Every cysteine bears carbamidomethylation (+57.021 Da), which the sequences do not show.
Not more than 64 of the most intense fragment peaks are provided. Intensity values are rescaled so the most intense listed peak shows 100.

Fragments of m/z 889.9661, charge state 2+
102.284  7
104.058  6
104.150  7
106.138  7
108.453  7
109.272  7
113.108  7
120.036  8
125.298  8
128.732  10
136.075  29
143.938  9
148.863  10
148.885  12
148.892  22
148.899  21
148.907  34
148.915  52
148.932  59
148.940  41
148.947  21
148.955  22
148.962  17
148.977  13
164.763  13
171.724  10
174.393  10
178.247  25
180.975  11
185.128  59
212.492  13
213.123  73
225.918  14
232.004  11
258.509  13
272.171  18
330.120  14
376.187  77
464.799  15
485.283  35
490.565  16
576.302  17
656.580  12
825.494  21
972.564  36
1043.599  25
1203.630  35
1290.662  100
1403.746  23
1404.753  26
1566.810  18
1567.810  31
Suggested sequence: (+26.02)-SVYISCAFNLIAAAPR
Confidence: likely, 75%
Alternatives: other (unlikely, 25%)
Fragment ions:
y2: 272.17
y5: 485.28
y8: 825.49
y9: 972.56
y10: 1043.60
y11: 1203.63
y12: 1290.66
y13: 1403.75
y14: 1566.81
b2: 213.12
b3: 376.19
b5: 576.30
a2: 185.13
immonium Y: 136.08
y13 M+1: 1404.75
y14 M+1: 1567.81

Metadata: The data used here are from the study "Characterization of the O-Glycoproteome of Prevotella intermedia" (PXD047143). The sample analysed here came from Prevotella intermedia ATCC 25611 = DSM 20706. The sample: strain: ATCC 25611. Cleavage enzyme: trypsin. The peptides were measured on Orbitrap Fusion Lumos.